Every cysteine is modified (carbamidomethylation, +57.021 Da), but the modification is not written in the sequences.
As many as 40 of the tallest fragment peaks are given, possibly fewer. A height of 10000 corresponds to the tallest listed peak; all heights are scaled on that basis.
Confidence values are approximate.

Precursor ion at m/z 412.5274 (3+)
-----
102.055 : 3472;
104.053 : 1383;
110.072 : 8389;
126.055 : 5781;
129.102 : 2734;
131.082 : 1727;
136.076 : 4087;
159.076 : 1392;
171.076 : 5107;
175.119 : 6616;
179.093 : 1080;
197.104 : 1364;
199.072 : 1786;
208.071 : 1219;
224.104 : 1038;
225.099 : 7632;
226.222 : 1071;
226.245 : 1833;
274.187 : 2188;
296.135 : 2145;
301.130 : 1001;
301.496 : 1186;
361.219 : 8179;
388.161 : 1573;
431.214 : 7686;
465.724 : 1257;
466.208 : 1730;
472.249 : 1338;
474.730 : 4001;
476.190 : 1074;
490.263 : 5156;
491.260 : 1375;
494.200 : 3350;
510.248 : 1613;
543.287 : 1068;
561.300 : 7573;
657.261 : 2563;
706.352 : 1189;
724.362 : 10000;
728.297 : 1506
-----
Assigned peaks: no ion series assigned
Top candidate: no confident match

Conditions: organism=Streptomyces peucetius subsp. caesius. The sample was digested using trypsin. Instrument and fragmentation method: Q Exactive HF, HCD.